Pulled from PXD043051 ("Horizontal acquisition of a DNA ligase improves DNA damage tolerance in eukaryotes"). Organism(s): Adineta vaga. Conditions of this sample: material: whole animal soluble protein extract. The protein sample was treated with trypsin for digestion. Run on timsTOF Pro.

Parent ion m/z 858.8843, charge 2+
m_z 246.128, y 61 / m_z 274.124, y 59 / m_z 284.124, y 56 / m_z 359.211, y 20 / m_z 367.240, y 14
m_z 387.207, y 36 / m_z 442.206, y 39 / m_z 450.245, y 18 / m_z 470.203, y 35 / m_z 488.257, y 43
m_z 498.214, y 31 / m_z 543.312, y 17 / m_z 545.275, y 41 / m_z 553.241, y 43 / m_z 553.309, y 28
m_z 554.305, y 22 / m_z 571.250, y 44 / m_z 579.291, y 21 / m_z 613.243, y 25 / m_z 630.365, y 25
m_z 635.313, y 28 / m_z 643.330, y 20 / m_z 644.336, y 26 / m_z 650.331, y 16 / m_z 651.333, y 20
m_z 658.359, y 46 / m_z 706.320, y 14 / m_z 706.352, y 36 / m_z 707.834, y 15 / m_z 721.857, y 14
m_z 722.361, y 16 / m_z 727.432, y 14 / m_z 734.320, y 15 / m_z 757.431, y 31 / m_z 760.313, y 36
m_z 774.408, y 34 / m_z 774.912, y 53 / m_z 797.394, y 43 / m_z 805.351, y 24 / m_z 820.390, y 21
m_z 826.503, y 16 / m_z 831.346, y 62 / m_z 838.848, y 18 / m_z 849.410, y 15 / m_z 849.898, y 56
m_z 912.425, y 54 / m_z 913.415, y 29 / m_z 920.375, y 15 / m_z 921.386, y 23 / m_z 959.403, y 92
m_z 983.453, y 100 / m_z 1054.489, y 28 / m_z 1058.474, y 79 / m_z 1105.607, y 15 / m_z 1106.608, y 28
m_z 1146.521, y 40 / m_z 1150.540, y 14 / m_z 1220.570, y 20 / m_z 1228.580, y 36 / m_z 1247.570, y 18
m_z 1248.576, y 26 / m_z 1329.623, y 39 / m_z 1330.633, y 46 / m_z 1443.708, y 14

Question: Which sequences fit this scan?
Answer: PADWTYADFAEQFR, 99%

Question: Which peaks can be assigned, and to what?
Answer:
284.124: b3
442.206: a4
450.245: y3
470.203: b4
553.241: b5-18
571.250: b5
579.291: y4
650.331: y5
706.320: a6
734.320: b6
797.394: y6
805.351: b7
912.425: y7
920.375: b8
983.453: y8
1146.521: y9
1247.570: y10
1248.576: y10 13C

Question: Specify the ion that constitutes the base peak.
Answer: The signal at m/z 983.453 corresponds to y8, namely the last 8 residues (ADFAEQFR), charge 1+.

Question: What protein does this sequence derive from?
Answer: alpha-L-fucosidase (EDS130_LOCUS20560, A0A814PWD3, Adineta ricciae), residues 87 to 100 (not unique: other genes encoding it, 4).

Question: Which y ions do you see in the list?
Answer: y3, y4, y5, y6, y7, y8, y9 and y10.